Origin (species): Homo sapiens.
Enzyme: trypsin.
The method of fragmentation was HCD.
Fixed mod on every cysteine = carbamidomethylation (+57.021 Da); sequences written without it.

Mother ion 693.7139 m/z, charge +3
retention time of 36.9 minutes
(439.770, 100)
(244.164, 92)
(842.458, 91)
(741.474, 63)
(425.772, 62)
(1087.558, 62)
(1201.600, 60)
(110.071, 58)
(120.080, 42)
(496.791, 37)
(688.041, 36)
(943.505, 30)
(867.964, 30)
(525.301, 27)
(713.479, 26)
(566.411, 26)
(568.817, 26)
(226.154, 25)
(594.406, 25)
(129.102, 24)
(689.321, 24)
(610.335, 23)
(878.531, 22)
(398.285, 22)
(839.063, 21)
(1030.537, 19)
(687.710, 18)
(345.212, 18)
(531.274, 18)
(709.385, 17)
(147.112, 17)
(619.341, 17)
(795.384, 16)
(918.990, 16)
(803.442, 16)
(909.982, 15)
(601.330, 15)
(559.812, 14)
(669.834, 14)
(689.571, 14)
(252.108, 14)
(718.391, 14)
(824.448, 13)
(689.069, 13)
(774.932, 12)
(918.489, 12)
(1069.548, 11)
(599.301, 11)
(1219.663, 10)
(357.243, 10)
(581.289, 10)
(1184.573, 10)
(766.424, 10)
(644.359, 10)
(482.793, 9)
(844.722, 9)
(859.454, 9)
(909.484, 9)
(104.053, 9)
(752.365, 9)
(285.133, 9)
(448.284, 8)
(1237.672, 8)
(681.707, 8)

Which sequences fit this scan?
#1 RKIPVFHNGSTPTLGETPK: very strong

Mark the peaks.
* 439.770 = b7^2
* 244.164 = y2
* 842.458 = y8
* 741.474 = b6
* 1087.558 = y11
* 1201.600 = y12
* 110.071 = immonium H
* 120.080 = immonium F
* 496.791 = b8^2
* 688.041 = parent-NH3^3
* 943.505 = y9
* 867.964 = b16^2
* 525.301 = b9^2
* 713.479 = a6
* 566.411 = a5
* 568.817 = b10^2
* 226.154 = y2-H2O
* 594.406 = b5
* 129.102 = y1-H2O
* 610.335 = b11-H2O^2
* 878.531 = b7
* 398.285 = b3
* 1030.537 = y10
* 687.710 = parent-H2O^3
* 345.212 = y3
* 531.274 = y5
* 709.385 = b13-H2O^2
* 147.112 = y1
* 619.341 = b11^2
* 918.990 = b17^2 M+1
* 803.442 = b15^2
* 909.982 = b17-NH3^2
* 559.812 = b10-H2O^2
* 669.834 = y13^2
* 252.108 = int HN
* 718.391 = b13^2
* 824.448 = y8-H2O
* 774.932 = b14^2
* 918.489 = b17^2
* 1069.548 = y11-H2O
* 599.301 = int PTLGET
* 1219.663 = b11-H2O
* 1184.573 = y12-NH3
* 766.424 = b14-NH3^2
* 644.359 = y6
* 859.454 = b16-NH3^2
* 909.484 = b17-H2O^2
* 285.133 = int FH
* 1237.672 = b11

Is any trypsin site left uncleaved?
2 left uncut: after R1 and K2.